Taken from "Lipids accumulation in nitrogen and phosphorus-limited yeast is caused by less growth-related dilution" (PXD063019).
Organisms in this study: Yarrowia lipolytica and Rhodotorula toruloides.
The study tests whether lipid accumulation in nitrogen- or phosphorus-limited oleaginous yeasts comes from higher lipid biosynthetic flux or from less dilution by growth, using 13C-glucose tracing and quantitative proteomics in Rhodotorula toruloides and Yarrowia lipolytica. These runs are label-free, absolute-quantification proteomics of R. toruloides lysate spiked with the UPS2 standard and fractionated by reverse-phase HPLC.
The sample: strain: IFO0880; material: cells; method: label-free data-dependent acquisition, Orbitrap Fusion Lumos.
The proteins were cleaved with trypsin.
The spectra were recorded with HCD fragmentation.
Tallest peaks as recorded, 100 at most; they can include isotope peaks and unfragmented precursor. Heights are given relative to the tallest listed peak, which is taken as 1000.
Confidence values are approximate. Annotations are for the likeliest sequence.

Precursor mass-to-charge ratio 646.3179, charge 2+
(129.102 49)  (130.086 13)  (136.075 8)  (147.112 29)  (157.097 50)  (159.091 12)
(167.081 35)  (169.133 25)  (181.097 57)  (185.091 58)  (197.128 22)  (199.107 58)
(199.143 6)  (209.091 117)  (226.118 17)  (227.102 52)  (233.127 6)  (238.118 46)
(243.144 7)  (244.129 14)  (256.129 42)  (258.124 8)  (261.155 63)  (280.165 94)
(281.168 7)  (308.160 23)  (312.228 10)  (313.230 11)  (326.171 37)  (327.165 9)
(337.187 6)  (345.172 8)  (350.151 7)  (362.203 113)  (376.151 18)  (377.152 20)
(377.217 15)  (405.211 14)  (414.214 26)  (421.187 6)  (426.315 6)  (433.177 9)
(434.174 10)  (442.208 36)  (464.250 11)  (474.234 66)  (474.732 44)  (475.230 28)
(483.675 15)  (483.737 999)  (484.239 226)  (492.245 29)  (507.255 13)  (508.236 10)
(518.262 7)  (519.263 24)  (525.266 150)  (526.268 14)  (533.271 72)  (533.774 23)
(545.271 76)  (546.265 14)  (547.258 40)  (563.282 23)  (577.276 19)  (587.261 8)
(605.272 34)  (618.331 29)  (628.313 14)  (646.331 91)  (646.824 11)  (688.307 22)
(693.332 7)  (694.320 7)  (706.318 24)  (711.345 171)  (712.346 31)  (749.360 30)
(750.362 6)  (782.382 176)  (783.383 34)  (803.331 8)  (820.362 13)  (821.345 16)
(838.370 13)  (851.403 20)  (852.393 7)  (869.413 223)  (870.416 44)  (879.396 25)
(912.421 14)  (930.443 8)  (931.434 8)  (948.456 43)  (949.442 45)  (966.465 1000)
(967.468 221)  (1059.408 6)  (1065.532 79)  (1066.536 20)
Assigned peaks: y8 at 966.465 | y8^2+ at 483.737 | y8^2+ 13C at 484.239 | y7 at 869.413 | y8 13C at 967.468 | y6 at 782.382 | y5 at 711.345 | y4 at 525.266 | b2-H2O at 209.091 | y3 at 362.203 | y9 at 1065.532 | y9^2+ at 533.271 | y2 at 261.155 | a2 at 199.107 | PS internal at 185.091 | b2 at 227.102 | PS-CO internal at 157.097 | y1-H2O at 129.102 | PSA-H2O internal at 238.118 | y8-NH3 at 949.442 | y7 13C at 870.416 | y8-H2O at 948.456 | PSA internal at 256.129 | b3 at 326.171 | PSAW internal at 442.208 | PS-H2O internal at 167.081 | PSAWY internal at 605.272 | y6 13C at 783.383 | y5 13C at 712.346 | b7-H2O at 749.360 | y1 at 147.112 | b5-H2O at 492.245 | PV-CO internal at 169.133 | PSAWYT internal at 706.318 | y9^2+ 13C at 533.774 | b6-H2O at 563.282 | b3-H2O at 308.160 | PV internal at 197.128 | y7-H2O at 851.403 | y9 13C at 1066.536 | y2-NH3 at 244.129 | y4 13C at 526.268 | b4-H2O at 405.211 | b8-H2O at 912.421 | y1-NH3 at 130.086 | y4-H2O at 507.255 | imm(W) at 159.091 | y4-NH3 at 508.236 | imm(Y) at 136.075 | AW internal at 258.124 | y5-NH3 at 694.320 | y7-NH3 at 852.393 | WY internal at 350.151 | y5-H2O at 693.332 | y2-H2O at 243.144 | AWY internal at 421.187 | b7-H2O 13C at 750.362
Peptide call: EPVPSAWYTNK
Confidence in the match: 99%
Also possible: none
Modifications: none; Elemental formula: C60H86N14O18; Theoretical neutral mass: 1290.6245 Da; Precursor mass error: -2.5 ppm; Intensity explained: 83%; Backbone bonds with an ion: 9 of 10